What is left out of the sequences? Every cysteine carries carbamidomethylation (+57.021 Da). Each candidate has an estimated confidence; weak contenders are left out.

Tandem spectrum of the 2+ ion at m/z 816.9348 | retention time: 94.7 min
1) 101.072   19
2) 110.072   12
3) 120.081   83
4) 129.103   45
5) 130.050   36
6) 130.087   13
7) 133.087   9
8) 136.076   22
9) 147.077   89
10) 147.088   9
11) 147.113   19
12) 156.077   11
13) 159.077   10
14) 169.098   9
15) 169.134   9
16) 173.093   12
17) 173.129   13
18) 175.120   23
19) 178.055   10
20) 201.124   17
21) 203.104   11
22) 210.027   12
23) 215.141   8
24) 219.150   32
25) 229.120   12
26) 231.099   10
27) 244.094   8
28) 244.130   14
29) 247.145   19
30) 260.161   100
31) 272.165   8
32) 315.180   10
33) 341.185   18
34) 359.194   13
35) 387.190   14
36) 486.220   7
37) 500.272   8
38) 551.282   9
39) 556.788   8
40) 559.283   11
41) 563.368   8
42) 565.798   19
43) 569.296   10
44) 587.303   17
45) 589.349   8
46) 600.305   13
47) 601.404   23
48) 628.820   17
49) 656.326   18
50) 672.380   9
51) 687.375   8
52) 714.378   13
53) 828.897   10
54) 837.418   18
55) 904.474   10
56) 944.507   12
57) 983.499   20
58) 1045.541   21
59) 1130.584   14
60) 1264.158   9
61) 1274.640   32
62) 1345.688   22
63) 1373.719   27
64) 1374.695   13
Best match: EVVRTETPAFSGVLQ
Match confidence: high
Next best: VEVRTETPAFSGVLQ (very low)
Modified residues: none
Chemical formula: C72H117N19O24
Monoisotopic mass: 1631.8519 Da
Error: +1.9 ppm
Explained intensity: 46%
Bond coverage: 6 of 14
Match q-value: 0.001
Observed mass: 1631.855 Da
Peptide ends: one end was not made by the enzyme
Assigned peaks, assuming the first: {"147.077": "y(1)", "260.161": "y(2)", "229.120": "b(2)", "714.378": "b(6)", "1130.584": "b(10)", "565.798": "b(10)²⁺", "1274.640": "b(12)", "1373.719": "b(13)", "130.050": "y(1)-NH3", "556.788": "b(10)-H2O²⁺", "600.305": "b(11)-H2O²⁺", "628.820": "b(12)-H2O²⁺", "201.124": "a(2)", "169.098": "internal PA", "203.104": "internal TE-CO", "231.099": "internal TE", "244.130": "internal SGV", "101.072": "Q immonium", "120.081": "F immonium"}

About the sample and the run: The sample was taken from Marchantia polymorpha. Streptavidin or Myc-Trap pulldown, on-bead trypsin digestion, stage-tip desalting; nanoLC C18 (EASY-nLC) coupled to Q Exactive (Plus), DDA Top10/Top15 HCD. Proteins were subjected to digestion with trypsin. Instrument used: Q Exactive. Fragmentation used: HCD.